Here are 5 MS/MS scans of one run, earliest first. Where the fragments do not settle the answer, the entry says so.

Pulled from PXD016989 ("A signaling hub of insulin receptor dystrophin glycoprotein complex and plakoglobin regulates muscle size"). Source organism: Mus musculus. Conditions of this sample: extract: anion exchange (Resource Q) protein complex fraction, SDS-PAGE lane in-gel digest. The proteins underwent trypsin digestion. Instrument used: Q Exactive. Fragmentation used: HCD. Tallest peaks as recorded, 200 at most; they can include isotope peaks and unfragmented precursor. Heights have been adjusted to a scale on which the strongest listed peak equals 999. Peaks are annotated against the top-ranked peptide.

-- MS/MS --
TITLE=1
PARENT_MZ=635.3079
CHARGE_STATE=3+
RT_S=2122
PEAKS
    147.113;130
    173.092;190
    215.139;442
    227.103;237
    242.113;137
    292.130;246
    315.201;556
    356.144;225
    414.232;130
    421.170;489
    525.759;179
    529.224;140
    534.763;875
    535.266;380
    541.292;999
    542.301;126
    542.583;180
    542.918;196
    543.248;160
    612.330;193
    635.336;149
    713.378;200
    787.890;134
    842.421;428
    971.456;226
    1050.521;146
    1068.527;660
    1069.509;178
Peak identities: y1 at 147.11; y3 at 315.20; y5 at 541.29; y6 at 612.33; y7 at 713.38; y8 at 842.42; y9 at 971.46; y10 at 1068.53; y10^2 at 534.76; b2 at 173.09; y10-H2O at 1050.52; y10-H2O^2 at 525.76; b3-H2O at 242.11; b6-H2O at 529.22; PE internal at 227.10; PEE internal at 356.14; y10^2+i at 535.27; y5+i at 542.30
Proposed peptide: ATSEASVSTPEETAPEPAK picked at isotope +2
Confidence in the match: high, 99%
Also possible: none
PTMs: none; Monoisotopic mass: 1900.8902 Da; Intensity explained: 72%; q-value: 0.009; Source protein: Myosin-binding protein H (Mybph, P70402); Position in protein: 5-23; Neutral mass: 1902.902 Da (M+2 peak); Stretches of unproven order: A1-T2, S3-T9, P15-E16, P17-A18

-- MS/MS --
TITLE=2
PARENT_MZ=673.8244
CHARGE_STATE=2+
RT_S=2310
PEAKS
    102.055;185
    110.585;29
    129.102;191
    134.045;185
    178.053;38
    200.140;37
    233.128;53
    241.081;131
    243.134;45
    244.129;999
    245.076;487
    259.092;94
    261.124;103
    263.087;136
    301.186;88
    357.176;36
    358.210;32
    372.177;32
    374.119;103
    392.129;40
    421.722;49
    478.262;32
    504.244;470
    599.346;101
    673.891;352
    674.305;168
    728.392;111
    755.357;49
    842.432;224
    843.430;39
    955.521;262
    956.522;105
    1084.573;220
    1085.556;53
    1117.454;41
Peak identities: y1 at 134.05; y2 at 263.09; y3 at 392.13; b2 at 200.14; b4 at 358.21; b6 at 599.35; b7 at 728.39; b8 at 842.43; b8^2 at 421.72; b9 at 955.52; b9^2 at 478.26; b10 at 1084.57; y2-H2O at 245.08; y3-H2O at 374.12; EE-H2O internal at 241.08; IE internal at 243.13; EE internal at 259.09; IEN internal at 357.18; IEE internal at 372.18; imm(E) at 102.06; b8+i at 843.43; b9+i at 956.52
Proposed peptide: KAGTQIENIEED
Confidence in the match: high, 99%
Also possible: none
PTMs: none; Monoisotopic mass: 1345.6361 Da; Intensity explained: 51%; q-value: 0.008; Neutral mass: 1345.634 Da; Specificity: one end was not made by the enzyme; Stretches of unproven order: K1-A2, G3-T4, Q5-I6

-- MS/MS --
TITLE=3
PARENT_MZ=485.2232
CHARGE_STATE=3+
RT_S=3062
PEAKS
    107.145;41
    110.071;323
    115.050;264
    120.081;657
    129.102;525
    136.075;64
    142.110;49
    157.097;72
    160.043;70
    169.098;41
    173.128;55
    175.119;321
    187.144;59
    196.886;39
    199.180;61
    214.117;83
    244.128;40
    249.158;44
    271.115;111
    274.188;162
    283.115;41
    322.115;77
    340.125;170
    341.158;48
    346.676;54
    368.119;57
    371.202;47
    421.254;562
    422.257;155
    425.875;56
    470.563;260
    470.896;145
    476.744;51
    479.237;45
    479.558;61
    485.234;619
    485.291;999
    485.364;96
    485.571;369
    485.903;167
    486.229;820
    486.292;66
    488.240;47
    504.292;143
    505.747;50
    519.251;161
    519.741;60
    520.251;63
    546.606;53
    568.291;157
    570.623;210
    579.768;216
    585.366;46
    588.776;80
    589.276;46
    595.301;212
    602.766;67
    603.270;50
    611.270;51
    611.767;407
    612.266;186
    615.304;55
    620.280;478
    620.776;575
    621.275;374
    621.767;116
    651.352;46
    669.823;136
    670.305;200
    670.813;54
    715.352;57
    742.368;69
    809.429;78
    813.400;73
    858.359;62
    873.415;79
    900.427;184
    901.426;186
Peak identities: y1 at 175.12; y2 at 274.19; y3 at 421.25; y4 at 568.29; y5 at 715.35; y7 at 901.43; y8^2 at 519.74; y10^2 at 620.78; y11^2 at 670.31; b2 at 115.05; b3 at 214.12; y4-CH4SO at 504.29; y10-CH4SO^2 at 588.78; y10-H2O^2 at 611.77; GV-CO internal at 129.10; GV internal at 157.10; GVS internal at 244.13; SDH-H2O internal at 322.12; SDH internal at 340.13; DHS[Formyl] internal at 368.12; imm(H) at 110.07; imm(F) at 120.08; y3+i at 422.26; y10-CH4SO^2+i at 589.28; y10-H2O^2+i at 612.27; y10^2+i at 621.28
Proposed peptide: GGVSDHS[Formyl]AFM[Oxidation]FVR
Confidence in the match: medium, 75%
Also possible: GGVS[Formyl]DHSAFM[Oxidation]FVR (very low, 15%)
The fragments leave the site open.
Source protein: Myomesin 2 (Myom2, Q14BI5); Position in protein: 361-373; Neutral mass: 1452.648 Da

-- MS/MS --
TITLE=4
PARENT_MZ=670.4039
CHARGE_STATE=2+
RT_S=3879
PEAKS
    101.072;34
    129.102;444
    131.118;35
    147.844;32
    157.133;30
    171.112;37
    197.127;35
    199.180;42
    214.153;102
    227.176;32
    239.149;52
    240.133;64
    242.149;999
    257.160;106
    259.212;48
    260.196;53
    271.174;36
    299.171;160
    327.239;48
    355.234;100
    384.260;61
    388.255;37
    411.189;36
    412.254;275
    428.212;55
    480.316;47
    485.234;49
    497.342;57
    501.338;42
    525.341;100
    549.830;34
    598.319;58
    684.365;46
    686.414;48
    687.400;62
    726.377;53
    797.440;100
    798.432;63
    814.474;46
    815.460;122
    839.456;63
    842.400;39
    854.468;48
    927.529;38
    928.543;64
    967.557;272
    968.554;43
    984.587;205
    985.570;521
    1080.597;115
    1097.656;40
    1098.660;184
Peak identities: y2 at 260.20; y3 at 388.26; y4 at 501.34; y6 at 687.40; y7 at 815.46; y8 at 928.54; y9 at 985.57; y10 at 1098.66; y10^2 at 549.83; b3 at 242.15; b4 at 355.23; b5 at 412.25; b6 at 525.34; b9 at 839.46; b11 at 1080.60; y7-H2O at 797.44; y7-NH3 at 798.43; y9-H2O at 967.56; a2 at 101.07; a3 at 214.15; a4 at 327.24; a5 at 384.26; a6 at 497.34; LG internal at 171.11; IL-CO internal at 199.18; IL internal at 227.18; QK internal at 257.16; GIQ internal at 299.17; IQGE internal at 428.21; y9-H2O+i at 968.55
Proposed peptide: GAILGIQGEIQKI
Confidence in the match: high, 99%
Also possible: none
PTMs: none; Monoisotopic mass: 1338.7871 Da; Intensity explained: 72%; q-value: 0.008; Source protein: Alpha-actinin-3 (Actn3, O88990); Position in protein: 579-591; Neutral mass: 1338.793 Da; Specificity: one end was not made by the enzyme; Stretches of unproven order: G1-I3, G8-E9, K12-I13

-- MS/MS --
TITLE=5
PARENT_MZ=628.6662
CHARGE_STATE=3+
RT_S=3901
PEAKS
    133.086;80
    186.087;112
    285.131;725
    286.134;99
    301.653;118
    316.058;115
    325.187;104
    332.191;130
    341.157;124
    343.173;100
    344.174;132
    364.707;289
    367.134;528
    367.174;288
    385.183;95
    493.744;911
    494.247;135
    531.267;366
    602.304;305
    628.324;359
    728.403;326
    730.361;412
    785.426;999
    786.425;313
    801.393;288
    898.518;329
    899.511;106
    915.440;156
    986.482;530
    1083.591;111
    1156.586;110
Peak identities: y3 at 332.19; y6 at 728.40; y6^2 at 364.71; y7 at 785.43; y8 at 898.52; y10 at 1083.59; b4 at 531.27; b5 at 602.30; b5^2 at 301.65; b6 at 730.36; b7 at 801.39; b8 at 915.44; b9 at 986.48; b9^2 at 493.74; b11 at 1156.59; AN internal at 186.09; GPW internal at 341.16; AQAN internal at 385.18; b9^2+i at 494.25; y7+i at 786.43
Proposed peptide: [Formyl]-RQFAAQANAIGPWIQGK
Confidence in the match: medium, 80%
Also possible: none
Neutral mass: 1882.977 Da